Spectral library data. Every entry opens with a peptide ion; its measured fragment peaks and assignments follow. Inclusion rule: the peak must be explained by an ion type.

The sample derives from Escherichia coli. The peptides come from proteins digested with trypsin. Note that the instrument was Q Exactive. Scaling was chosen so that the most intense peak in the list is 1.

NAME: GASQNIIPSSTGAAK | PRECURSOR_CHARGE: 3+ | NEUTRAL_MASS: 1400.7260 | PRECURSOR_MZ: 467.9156
Product m/z | I | annotation
---: | ---: | ---:
101.0654 | 0.06 | y2-NH3(2+)
101.0711 | 0.45 | a2
129.0661 | 0.34 | b2
129.1022 | 0.18 | y1-H2O
130.0867 | 0.07 | y1-NH3
147.1125 | 0.18 | y1
200.1395 | 0.17 | y2-H2O
216.0975 | 0.28 | b3
228.1345 | 0.10 | internal NI
243.1085 | 0.06 | internal QN
289.1878 | 0.06 | y3
330.1406 | 0.11 | internal SQN
344.1569 | 0.06 | b4
346.2084 | 0.18 | y4
356.1927 | 0.07 | internal QNI
441.1756 | 0.07 | b5-NH3
443.2219 | 0.08 | internal SQNI
458.1982 | 0.18 | b5
534.2897 | 0.07 | y6
554.2560 | 0.29 | b6-NH3
571.2798 | 0.25 | b6
621.3212 | 0.25 | y7
700.3613 | 0.07 | y8-H2O
718.3742 | 1.00 | y8
END
Confidence: 0.99